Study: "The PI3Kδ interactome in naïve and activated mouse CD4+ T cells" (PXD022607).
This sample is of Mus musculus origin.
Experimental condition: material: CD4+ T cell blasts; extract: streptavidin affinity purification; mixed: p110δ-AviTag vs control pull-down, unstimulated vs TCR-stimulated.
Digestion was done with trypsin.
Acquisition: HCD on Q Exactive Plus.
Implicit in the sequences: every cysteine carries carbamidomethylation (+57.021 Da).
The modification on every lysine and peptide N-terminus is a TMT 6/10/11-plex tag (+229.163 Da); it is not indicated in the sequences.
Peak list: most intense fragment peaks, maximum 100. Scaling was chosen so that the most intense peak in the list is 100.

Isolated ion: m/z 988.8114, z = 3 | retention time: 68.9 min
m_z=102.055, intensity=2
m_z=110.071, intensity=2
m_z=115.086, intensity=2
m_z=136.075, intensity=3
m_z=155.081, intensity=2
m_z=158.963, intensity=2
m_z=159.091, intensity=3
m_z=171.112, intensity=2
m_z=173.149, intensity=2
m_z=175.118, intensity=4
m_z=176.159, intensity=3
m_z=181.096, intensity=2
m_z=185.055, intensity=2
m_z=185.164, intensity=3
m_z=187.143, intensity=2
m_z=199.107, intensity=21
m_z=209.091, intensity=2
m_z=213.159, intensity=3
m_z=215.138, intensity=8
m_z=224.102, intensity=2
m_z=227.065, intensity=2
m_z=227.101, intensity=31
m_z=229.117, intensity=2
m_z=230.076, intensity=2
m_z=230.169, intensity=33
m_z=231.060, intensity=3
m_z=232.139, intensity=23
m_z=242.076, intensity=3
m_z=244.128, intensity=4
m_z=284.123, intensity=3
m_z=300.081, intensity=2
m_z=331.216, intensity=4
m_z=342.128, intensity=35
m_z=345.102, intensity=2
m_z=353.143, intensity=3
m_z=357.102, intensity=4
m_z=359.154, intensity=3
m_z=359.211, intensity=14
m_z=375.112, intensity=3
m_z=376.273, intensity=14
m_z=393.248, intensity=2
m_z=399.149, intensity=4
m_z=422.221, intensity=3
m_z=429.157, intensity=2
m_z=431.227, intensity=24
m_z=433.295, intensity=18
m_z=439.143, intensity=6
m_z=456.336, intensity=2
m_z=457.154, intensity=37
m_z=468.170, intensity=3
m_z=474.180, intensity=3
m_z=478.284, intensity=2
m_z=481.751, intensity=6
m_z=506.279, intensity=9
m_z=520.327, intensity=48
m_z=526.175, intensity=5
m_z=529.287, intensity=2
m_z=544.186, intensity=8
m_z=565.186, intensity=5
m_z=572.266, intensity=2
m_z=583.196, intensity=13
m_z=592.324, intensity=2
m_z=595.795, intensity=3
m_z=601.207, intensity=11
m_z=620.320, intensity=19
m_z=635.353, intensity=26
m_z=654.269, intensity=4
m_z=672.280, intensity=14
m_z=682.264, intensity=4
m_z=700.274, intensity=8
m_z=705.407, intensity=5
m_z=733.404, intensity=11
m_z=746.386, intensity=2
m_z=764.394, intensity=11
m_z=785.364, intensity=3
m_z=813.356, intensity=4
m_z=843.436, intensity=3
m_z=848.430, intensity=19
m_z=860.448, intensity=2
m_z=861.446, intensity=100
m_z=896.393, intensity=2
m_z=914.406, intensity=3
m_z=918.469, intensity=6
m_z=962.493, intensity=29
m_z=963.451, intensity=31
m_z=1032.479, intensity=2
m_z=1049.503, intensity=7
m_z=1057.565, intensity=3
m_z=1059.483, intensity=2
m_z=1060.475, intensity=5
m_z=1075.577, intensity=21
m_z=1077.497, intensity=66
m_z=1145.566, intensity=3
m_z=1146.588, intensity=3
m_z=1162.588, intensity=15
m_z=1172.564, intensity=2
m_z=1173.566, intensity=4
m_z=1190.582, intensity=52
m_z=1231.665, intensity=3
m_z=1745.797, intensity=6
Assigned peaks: immonium E at 102.055 | internal TP-CO at 171.112 | internal TP-H2O at 181.096 | internal VL-CO at 185.164 | internal LT-CO at 187.143 | internal TP at 199.107 | internal PE-H2O at 209.091 | internal VL at 213.159 | internal LT at 215.138 | internal PE at 227.101 | internal LD at 229.117 | internal DN at 230.076 | cleaved tag at 230.169 | internal DD at 231.060 | internal SGV at 244.128 | a1 at 331.216 | internal PED at 342.128 | internal DDN at 345.102 | internal DSGV at 359.154 | b1 at 359.211 | internal DDSG at 375.112 | y1 at 376.273 | y6-H2O++ at 422.221 | internal PEDS at 429.157 | y6++ at 431.227 | y2 at 433.295 | internal PEDD at 457.154 | a2 at 478.284 | y7++ at 481.751 | b2 at 506.279 | y3 at 520.327 | y8-H2O++ at 529.287 | internal PEDDS at 544.186 | a3 at 592.324 | internal PEDDSG at 601.207 | b3 at 620.320 | y4 at 635.353 | a4 at 705.407 | b4 at 733.404 | y5-H2O at 746.386 | y5 at 764.394 | y6-H2O at 843.436 | b5 at 848.430 | y6 at 861.446 | y7 at 962.493 | b6 at 963.451 | a7 at 1049.503 | y8-H2O at 1057.565 | b7-H2O at 1059.483 | b7-NH3 at 1060.475 | y8 at 1075.577 | b7 at 1077.497 | a8 at 1162.588 | b8-H2O at 1172.564 | b8-NH3 at 1173.566 | b8 at 1190.582 | y10 at 1231.665
Top candidate: EFNLDDNIPEDDSGVLTPEDSGK (almost certain, 99%)
Modifications: only the fixed ones | Theoretical neutral mass: 2963.4290 Da | Backbone bonds with an ion: 17 of 22 | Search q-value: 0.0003 | Source protein: SAM and SH3 domain-containing protein 3 (Sash3, Q8K352) | Position in protein: 45-67 | Taxon: Mus musculus